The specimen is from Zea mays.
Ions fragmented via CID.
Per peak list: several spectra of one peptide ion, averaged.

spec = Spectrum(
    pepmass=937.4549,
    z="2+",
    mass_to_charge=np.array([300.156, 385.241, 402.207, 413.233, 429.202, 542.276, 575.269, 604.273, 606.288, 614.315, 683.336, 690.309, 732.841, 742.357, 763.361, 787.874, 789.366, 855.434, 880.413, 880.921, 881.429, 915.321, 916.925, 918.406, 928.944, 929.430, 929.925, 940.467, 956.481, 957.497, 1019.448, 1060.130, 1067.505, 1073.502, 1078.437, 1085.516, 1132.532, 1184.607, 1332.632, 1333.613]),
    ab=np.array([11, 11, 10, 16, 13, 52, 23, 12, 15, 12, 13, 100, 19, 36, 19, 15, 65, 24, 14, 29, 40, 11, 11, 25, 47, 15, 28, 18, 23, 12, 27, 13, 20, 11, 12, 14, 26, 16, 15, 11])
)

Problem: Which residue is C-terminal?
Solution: K (lysine).

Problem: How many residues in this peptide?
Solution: Length: 17 residues.

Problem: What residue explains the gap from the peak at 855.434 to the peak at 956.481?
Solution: Taking the difference yields 101.047, in agreement with threonine (T), residue mass 101.048.

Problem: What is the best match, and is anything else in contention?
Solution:
1) LGELEAELTEVN(+0.98)ANNEK - 0.85
2) LGELEAELTEVNANN(+0.98)EK - 0.10
3) LGELEAELTEVNAN(+0.98)NEK - 0.05
Localization is not certain.

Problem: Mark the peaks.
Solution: 300.156: b3 | 385.241: a4 | 413.233: b4 | 542.276: b5 | 575.269: y5 | 690.309: y6 | 742.357: b7 | 787.874: y14++ | 789.366: y7 | 855.434: b8 | 880.921: y16++ | 881.429: y16++ iso1 | 918.406: y8 | 928.944: p-NH3++ | 929.430: p-NH3++ iso1 | 929.925: p-NH3++ iso2 | 956.481: b9 | 957.497: b9 iso1 | 1019.448: y9 | 1067.505: b10-H2O | 1085.516: b10 | 1132.532: y10 | 1184.607: b11 | 1332.632: y12

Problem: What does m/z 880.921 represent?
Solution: The ion observed at m/z 880.921 is y16++. It represents the last 16 residues (GELEAELTEVNANNEK), charge 2+.

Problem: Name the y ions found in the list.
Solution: y5, y6, y7, y8, y9, y10, y12, y14 and y16.